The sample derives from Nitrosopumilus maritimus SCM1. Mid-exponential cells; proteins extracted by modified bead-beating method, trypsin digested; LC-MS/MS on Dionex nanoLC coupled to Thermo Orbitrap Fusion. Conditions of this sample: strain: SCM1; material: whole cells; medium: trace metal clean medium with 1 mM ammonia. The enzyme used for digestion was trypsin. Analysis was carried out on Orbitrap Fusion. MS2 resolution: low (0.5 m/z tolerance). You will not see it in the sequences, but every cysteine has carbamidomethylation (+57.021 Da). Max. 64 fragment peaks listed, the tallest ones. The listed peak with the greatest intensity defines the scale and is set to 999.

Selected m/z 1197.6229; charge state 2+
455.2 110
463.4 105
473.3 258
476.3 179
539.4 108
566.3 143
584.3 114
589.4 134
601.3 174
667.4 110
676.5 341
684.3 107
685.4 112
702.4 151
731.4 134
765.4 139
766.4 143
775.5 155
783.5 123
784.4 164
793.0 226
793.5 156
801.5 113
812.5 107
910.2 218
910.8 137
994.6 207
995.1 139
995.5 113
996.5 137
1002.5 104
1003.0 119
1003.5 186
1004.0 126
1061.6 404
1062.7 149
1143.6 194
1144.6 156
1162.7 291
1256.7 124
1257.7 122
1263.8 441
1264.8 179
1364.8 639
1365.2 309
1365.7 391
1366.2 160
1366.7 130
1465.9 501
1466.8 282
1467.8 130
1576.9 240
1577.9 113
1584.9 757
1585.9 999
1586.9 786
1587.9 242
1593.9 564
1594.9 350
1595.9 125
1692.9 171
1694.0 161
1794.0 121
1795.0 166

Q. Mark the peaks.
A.
455.2	b5-H2O
473.3	b5
476.3	y4
584.3	b6-NH3
589.4	y5
601.3	b6
676.5	y6
684.3	b7-H2O
685.4	b7-NH3
702.4	b7
775.5	y7
783.5	b8-H2O
784.4	b8-NH3
801.5	b8
1002.5	a10
1061.6	y10
1062.7	y10 M+1
1162.7	y11
1263.8	y12
1264.8	y12 M+1
1364.8	y13
1465.9	y14
1466.8	y14 M+1
1576.9	y15-NH3
1577.9	y15-NH3 M+1
1593.9	y15
1594.9	y15 M+1
1692.9	y16
1694.0	y16 M+1
1794.0	y17
1795.0	y17 M+1

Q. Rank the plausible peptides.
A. SLSNAQTVQTTTTGTQVSLSEIK (confident)